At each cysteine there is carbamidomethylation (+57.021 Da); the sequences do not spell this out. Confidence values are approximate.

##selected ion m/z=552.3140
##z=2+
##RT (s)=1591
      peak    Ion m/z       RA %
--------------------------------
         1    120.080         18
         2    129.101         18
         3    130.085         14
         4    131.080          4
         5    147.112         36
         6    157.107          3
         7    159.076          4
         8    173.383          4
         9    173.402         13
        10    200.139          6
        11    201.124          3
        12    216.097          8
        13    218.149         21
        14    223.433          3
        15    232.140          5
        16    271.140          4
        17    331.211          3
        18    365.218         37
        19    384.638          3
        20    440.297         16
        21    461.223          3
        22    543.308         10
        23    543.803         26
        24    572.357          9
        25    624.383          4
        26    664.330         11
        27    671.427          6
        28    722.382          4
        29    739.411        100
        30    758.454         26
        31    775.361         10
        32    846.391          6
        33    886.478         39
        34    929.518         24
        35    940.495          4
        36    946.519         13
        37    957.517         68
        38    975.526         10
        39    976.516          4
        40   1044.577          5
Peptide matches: {"RLGLPSDFAK": "99%"}
Mods: none
Elemental formula: C50H82N14O14
Theoretical neutral mass: 1102.6135 Da
Precursor error: -0.0 ppm
Intensity explained: 76%
Source protein: 3-oxoacyl-[acyl-carrier-protein] reductase FabG (fabG1, A0A0D8FXX1)
Position in protein: 218-227
Taxon: Ferrimicrobium acidiphilum
Matched peaks: 739.41 (b(7)); 957.52 (b(9)); 886.48 (b(8)); 365.22 (y(3)); 147.11 (y(1)); 543.80 (prec-NH3(2+)); 929.52 (y(9)-H2O); 218.15 (y(2)); 129.10 (y(1)-H2O); 120.08 (Imm-F); 440.30 (b(4)); 130.09 (y(1)-NH3); 664.33 (y(6)); 543.31 (prec-H2O(2+)); 200.14 (y(2)-H2O); 940.50 (b(9)-NH3); 722.38 (b(7)-NH3); 624.38 (b(6)); 201.12 (y(2)-NH3)

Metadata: Source species: Ferrimicrobium acidiphilum DSM 19497. Conditions of this sample: run type: fraction series; strain: DSM 19497; material: cells; fraction: basic reverse phase fraction 09. The protease here was trypsin. The mass spectrometer used was Orbitrap Fusion, with HCD as the fragmentation method.